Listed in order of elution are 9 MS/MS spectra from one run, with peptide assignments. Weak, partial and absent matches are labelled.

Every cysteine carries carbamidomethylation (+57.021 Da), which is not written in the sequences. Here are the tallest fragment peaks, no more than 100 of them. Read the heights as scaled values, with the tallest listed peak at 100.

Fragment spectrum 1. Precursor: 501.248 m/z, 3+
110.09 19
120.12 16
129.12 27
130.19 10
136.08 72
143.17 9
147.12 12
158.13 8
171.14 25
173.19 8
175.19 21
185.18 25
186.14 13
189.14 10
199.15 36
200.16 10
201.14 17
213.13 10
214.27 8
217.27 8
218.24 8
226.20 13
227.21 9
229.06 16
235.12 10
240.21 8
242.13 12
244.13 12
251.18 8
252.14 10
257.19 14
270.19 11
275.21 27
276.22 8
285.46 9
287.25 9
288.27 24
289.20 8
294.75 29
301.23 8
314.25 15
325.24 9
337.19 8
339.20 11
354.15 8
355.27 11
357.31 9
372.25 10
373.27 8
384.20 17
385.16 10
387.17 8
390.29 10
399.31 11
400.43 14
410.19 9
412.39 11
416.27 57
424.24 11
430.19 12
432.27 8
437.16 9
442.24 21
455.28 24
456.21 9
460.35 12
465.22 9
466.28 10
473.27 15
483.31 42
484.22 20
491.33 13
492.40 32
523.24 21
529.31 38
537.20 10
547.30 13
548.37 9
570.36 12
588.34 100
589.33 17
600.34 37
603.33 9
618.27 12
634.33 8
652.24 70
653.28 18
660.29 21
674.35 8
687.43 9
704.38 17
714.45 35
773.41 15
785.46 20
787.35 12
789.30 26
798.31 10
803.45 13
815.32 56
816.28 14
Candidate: HNDGLDYVPTDKK
Confidence: 0.99
Molecular formula: C65H100N18O23; Share of listed intensity explained: 30%; Bond coverage: 10 of 12; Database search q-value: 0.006
Fragment annotation: {"imm. H": 110.09, "imm. Y": 136.08, "y1": 147.12, "b2": 252.14, "y2": 275.21, "y3": 390.29, "b4": 424.24, "y8(2+)": 483.31, "y4": 491.33, "b5": 537.20, "y5": 588.34, "y5 isotope": 589.33, "b6-H2O": 634.33, "b6": 652.24, "b6 isotope": 653.28, "y6": 687.43, "b7": 815.32, "b7 isotope": 816.28}

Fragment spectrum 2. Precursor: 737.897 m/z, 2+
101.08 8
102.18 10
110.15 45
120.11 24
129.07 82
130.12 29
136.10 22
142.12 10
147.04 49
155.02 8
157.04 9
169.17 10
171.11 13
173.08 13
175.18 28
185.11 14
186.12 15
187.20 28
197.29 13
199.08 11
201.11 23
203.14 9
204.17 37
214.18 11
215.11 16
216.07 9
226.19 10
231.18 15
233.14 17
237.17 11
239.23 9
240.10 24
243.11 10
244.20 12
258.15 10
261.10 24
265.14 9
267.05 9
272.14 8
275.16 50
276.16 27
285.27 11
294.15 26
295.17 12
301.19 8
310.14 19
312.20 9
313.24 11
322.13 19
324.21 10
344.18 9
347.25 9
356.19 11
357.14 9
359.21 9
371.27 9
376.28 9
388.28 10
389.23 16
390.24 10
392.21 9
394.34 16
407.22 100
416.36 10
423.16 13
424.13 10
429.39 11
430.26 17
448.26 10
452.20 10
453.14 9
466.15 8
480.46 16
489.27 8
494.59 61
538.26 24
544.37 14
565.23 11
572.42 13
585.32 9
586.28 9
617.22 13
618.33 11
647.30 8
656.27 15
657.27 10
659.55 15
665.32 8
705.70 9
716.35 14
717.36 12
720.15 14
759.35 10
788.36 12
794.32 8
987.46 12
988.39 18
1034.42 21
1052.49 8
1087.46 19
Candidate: GVHEGHVAAEVIAGK isolated at M+1
Confidence: 0.90
Molecular formula: C64H104N20O20; Share of listed intensity explained: 27%; Bond coverage: 10 of 14
Fragment annotation: {"imm. H": 110.15, "a2": 129.07, "y1": 147.04, "b2": 157.04, "y2-H2O": 186.12, "y2": 204.17, "y3": 275.16, "b3": 294.15, "y4": 388.28, "b4": 423.16, "a5": 452.20, "b10(2+)": 494.59, "b6": 617.22, "b7": 716.35, "b10": 987.46}

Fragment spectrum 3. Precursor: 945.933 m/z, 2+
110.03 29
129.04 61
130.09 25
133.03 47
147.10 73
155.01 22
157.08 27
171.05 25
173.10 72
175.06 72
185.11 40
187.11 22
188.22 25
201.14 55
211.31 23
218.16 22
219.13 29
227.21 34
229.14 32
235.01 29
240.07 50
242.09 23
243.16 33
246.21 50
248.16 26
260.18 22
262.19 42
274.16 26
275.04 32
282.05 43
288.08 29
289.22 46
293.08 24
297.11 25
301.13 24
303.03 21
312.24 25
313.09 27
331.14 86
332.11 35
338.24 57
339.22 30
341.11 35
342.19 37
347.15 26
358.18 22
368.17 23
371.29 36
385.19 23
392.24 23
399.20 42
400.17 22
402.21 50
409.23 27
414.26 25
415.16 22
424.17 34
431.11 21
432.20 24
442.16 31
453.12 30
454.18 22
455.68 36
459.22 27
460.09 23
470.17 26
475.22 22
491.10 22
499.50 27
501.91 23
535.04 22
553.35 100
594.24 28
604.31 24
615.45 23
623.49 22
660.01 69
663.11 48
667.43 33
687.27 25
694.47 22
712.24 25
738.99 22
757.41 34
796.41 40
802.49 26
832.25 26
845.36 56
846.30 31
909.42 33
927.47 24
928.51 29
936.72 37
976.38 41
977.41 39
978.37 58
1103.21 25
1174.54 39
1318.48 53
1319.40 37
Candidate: ETQDNEALDTADALEQK
Confidence: 0.25
Fragment annotation: {"y1-H2O": 129.04, "y1": 147.10, "y2": 275.04, "a3": 331.14, "b3-H2O": 341.11, "b3-NH3": 342.19, "precursor-H2O(2+)": 936.72, "y11": 1174.54}

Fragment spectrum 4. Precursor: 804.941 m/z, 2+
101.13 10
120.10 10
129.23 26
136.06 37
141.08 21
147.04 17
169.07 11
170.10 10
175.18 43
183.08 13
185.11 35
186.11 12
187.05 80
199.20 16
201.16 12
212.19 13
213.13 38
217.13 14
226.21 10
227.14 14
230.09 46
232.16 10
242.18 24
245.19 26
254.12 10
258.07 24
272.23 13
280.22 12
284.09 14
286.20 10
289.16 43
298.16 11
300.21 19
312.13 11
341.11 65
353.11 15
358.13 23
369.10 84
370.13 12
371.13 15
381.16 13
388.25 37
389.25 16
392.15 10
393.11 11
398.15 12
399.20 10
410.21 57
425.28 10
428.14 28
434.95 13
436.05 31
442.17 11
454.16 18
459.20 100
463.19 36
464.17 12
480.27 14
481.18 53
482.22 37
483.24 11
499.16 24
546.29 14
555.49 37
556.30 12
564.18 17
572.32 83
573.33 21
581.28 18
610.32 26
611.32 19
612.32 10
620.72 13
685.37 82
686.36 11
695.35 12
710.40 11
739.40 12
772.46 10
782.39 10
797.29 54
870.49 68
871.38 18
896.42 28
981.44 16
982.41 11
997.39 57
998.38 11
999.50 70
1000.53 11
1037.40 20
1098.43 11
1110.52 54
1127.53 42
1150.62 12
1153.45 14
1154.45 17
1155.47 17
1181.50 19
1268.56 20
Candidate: no reliable match

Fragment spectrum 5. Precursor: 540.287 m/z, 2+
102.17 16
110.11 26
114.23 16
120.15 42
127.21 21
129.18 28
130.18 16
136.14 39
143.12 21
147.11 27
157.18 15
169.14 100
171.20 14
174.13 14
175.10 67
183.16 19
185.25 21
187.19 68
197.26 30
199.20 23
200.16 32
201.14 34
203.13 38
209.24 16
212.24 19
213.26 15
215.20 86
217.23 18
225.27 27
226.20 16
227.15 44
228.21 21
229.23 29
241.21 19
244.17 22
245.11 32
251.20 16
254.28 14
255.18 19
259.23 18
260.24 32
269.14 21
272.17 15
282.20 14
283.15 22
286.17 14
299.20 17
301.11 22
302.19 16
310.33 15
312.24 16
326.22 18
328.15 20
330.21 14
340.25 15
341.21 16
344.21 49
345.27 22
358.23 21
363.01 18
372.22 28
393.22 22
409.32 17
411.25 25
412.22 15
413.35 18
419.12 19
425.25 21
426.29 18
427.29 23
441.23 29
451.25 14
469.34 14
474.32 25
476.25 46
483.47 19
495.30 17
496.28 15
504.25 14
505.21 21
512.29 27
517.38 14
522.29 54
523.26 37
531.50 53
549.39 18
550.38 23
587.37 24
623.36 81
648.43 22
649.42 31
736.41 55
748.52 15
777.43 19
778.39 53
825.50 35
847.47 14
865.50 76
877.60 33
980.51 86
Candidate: VDELFSELK
Confidence: 0.98
Molecular formula: C49H78N10O17; Share of listed intensity explained: 29%; Bond coverage: 7 of 8; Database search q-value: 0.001
Fragment annotation: {"imm. F": 120.15, "y1-H2O": 129.18, "y1": 147.11, "a2": 187.19, "b2": 215.20, "y2": 260.24, "y5(2+)": 312.24, "b3-H2O": 326.22, "b3": 344.21, "y3-NH3": 372.22, "y4": 476.25, "precursor-H2O(2+)": 531.50, "y5": 623.36, "y6": 736.41, "y7-H2O": 847.47, "y7": 865.50, "y8": 980.51}

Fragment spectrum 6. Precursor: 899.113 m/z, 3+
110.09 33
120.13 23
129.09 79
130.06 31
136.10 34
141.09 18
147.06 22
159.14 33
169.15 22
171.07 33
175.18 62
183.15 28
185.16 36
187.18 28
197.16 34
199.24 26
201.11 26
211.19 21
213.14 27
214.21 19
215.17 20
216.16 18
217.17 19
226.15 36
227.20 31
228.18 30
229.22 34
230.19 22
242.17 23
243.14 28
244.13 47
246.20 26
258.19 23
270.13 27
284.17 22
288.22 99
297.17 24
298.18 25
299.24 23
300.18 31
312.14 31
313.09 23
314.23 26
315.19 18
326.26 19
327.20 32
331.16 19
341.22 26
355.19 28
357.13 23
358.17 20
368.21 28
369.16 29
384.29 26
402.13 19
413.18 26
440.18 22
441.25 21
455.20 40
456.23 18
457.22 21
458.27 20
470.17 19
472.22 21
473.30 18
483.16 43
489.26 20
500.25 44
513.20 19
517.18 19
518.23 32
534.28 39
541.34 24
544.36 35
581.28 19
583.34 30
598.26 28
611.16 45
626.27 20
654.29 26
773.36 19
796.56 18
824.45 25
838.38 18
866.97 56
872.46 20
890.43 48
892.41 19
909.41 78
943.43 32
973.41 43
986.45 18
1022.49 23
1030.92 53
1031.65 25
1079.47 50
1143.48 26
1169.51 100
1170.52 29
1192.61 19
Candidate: QETLQPLLGQLSWLSEQSCANHR
Confidence: 0.40
Fragment annotation: {"imm. H": 110.09, "imm. W": 159.14, "y1": 175.18, "b2": 258.19, "y2": 312.14, "a3": 331.16, "b3-H2O": 341.22, "b4": 472.22, "b11(2+)": 611.16, "y7": 872.46, "y16(2+)": 943.43, "y20(2+)": 1169.51, "b21(2+)": 1192.61}

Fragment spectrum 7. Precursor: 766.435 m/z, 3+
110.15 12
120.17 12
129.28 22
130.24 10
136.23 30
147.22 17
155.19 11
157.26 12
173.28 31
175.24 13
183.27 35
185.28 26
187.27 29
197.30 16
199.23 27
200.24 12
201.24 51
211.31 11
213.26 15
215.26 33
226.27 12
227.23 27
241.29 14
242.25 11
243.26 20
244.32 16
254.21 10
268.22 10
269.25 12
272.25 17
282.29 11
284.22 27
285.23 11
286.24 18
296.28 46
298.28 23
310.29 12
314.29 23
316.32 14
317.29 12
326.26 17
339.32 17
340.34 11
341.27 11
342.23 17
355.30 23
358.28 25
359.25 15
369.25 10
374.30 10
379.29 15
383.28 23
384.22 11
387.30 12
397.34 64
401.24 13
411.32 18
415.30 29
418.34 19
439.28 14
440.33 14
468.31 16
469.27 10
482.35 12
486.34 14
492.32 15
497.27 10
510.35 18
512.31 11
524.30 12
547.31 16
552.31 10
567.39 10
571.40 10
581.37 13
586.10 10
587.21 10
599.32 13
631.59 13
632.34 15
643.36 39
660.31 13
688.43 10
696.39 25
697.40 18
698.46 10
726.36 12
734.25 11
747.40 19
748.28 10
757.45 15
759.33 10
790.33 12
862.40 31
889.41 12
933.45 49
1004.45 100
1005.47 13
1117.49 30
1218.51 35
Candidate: unassigned

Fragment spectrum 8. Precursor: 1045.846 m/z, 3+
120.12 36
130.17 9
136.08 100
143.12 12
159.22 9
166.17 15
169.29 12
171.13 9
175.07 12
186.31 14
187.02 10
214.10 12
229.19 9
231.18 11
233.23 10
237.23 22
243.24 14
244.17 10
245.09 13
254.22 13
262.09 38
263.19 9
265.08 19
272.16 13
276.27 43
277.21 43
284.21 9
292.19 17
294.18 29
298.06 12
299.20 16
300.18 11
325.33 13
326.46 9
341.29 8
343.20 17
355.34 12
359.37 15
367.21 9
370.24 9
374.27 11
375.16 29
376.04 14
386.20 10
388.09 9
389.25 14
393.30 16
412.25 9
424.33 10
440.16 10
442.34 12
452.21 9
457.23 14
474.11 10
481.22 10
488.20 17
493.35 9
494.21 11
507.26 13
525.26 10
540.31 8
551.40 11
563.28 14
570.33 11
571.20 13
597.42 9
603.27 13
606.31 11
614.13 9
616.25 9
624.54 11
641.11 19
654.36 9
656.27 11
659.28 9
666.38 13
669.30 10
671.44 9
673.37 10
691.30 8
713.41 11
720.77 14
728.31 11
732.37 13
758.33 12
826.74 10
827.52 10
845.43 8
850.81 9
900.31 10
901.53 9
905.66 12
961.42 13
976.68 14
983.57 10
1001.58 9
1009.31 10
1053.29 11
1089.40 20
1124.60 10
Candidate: MDMEEIVALSVKHNVSDLHLCNAWPAR
Confidence: 0.45
Fragment annotation: {"imm. W": 159.22, "y1": 175.07, "y3": 343.20, "b4": 507.26, "y17(2+)": 1009.31, "y9": 1124.60}

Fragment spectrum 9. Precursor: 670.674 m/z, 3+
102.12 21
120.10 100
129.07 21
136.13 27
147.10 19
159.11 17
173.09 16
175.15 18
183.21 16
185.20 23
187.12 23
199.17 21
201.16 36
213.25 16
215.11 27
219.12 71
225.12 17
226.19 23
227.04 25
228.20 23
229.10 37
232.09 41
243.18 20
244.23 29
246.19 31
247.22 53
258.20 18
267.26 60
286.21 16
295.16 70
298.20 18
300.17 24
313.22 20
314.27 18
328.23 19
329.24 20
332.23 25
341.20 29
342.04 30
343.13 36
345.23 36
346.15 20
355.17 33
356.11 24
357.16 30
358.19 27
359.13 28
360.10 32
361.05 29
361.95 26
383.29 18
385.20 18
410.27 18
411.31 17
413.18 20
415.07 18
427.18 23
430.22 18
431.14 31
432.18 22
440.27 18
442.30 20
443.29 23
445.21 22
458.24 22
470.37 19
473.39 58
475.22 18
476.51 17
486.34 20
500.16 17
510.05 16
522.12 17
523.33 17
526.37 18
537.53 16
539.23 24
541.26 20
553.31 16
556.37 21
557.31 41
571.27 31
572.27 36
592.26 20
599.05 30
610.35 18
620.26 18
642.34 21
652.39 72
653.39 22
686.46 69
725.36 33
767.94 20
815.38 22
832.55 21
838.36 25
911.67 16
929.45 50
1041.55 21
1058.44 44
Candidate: FFVSEDIIENENVQLGR isolated at M+1
Confidence: 0.90
Molecular formula: C89H137N23O30; Share of listed intensity explained: 27%; Bond coverage: 13 of 16
Fragment annotation: {"imm. F": 120.10, "y1": 175.15, "y2": 232.09, "a2": 267.26, "b2": 295.16, "y3-NH3": 328.23, "y3": 345.23, "y4": 473.39, "b8(2+)": 476.51, "y5": 572.27, "b5-H2O": 592.26, "b5": 610.35, "y6": 686.46, "b6": 725.36, "y7": 815.38, "b7": 838.36, "y8": 929.45, "y9": 1058.44}

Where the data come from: The peptides result from digestion with trypsin. Run on Orbitrap Fusion Lumos. Fragment m/z values are accurate only to about 0.5.